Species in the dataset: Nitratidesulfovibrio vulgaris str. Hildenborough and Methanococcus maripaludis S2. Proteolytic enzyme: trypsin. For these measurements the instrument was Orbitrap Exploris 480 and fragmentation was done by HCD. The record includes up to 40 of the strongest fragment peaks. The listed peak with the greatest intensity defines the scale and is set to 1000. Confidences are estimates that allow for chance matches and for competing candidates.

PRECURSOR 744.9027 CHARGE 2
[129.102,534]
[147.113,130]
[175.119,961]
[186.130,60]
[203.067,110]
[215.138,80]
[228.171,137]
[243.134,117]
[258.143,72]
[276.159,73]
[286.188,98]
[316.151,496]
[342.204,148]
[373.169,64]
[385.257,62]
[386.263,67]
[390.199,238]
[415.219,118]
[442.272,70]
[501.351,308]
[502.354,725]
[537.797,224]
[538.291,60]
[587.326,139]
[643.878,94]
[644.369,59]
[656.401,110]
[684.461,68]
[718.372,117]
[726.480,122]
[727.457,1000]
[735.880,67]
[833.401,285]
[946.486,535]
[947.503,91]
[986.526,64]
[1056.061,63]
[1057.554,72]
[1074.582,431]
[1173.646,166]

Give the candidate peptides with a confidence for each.
SDIVKLDNTINEK (almost certain)

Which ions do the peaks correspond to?
147.113 -> y1, 276.159 -> y2, 390.199 -> y3, 718.372 -> y6, 833.401 -> y7, 946.486 -> y8, 1074.582 -> y9, 537.797 -> y9^2+, 1173.646 -> y10, 587.326 -> y10^2+, 643.878 -> y11^2+, 203.067 -> b2, 316.151 -> b3, 415.219 -> b4, 656.401 -> b6, 986.526 -> b9, 129.102 -> y1-18, 258.143 -> y2-18, 373.169 -> y3-17, 1057.554 -> y9-17, 215.138 -> int TI, 228.171 -> int VK